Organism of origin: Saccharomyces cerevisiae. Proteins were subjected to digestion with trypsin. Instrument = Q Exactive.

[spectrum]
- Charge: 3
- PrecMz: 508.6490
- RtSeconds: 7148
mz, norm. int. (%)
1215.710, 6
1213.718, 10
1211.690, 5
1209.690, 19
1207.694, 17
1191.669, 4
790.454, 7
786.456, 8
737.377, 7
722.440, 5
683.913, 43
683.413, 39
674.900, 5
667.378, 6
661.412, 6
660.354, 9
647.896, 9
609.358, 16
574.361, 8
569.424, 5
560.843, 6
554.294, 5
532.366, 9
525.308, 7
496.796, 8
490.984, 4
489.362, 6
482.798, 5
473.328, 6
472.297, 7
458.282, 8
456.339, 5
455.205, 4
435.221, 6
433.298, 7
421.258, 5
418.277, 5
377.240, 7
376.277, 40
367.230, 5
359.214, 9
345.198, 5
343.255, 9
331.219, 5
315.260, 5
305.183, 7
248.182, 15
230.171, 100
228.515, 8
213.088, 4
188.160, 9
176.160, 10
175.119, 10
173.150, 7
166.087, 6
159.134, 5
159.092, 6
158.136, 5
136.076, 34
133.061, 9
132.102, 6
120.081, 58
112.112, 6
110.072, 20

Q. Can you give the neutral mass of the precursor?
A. 1522.925 Da, i.e. (m/z − 1.00728) × 3.

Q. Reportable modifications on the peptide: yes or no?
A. Yes. Present: a TMT 6/10/11-plex tag on the N-terminus, a TMT 6/10/11-plex tag on K2 and a TMT 6/10/11-plex tag on K7.

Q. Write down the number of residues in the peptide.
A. A total of 7 residues.

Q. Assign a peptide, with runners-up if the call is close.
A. [TMT6plex]-FK[TMT6plex]EEGVK[TMT6plex] 99%

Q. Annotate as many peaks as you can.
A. 376.28: y1; 532.37: y3; 661.41: y4; 790.45: y5; 574.36: y6^2+; 377.24: b1; 496.80: b4^2+; 525.31: b5^2+; 120.08: F immonium; 230.17: intact tag

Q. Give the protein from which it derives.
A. Isoleucine--tRNA ligase, cytoplasmic (ILS1, P09436), residues 642 to 648.

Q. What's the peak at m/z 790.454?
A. m/z 790.454 corresponds to y5, i.e. the last 5 residues (EEGVK), charge 1+.

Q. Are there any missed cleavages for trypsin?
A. No cut occurred after K2, so the count is 1.